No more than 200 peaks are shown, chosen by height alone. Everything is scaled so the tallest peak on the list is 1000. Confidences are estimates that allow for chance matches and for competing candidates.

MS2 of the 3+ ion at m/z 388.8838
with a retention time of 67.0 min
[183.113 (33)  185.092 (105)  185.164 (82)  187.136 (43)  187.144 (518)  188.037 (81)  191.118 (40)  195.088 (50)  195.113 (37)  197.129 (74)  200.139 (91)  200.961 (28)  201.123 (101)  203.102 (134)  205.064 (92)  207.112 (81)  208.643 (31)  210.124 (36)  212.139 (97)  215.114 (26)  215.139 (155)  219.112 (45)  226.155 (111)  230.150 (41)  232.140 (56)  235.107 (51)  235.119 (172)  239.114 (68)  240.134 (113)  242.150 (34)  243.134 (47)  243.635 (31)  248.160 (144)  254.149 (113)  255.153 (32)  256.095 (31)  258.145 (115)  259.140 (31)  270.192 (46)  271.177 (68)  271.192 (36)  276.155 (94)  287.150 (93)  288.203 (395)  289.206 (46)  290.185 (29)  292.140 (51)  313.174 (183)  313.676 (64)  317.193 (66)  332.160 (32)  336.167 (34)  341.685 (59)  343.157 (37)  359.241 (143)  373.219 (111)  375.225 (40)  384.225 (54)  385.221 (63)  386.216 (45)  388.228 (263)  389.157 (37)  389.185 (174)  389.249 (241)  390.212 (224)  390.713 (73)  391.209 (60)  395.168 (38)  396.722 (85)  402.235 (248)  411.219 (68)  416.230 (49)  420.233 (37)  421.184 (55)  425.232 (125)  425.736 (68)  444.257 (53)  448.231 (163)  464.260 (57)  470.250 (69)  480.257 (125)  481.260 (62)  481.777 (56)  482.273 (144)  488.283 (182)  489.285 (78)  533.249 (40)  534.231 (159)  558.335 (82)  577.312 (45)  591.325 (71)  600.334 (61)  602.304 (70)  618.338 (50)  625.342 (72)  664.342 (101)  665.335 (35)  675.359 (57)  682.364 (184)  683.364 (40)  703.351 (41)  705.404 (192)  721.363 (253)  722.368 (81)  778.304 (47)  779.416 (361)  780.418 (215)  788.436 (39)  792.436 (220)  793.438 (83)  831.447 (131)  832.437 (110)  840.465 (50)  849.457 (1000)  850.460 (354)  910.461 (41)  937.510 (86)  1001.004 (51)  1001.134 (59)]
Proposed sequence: TTLGSFRPGTK [0.99]
Modified residues: none | Chemical formula: C51H85N15O16 | Calculated mass: 1163.6299 Da | Intensity explained: 30% | Cleavages seen: 7 of 10 | Order not fixed by the main ion series: P8-G9, T10-K11
Ion assignments:
185.092: b2-H2O+
203.102: b2+
230.150: y2-H2O+
240.134: int. LGS-H2O
248.160: y2+
258.145: int. LGS
384.225: y4-H2O+
391.209: int. SFR
396.722: y7++
402.235: y4+
416.230: y8-H2O++
425.232: y8++
425.736: y8++ 13C
448.231: int. GSFR
481.777: y9++
558.335: y5+
705.404: y6+
792.436: y7+
793.438: y7+ 13C
831.447: y8-H2O+
832.437: y8-NH3+
849.457: y8+
850.460: y8+ 13C

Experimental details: This one is from Chlorobaculum tepidum TLS. The sample: material: whole cell lysate; time: 20 hours post incubation. The digesting enzyme was trypsin. Fragmentation was done with HCD.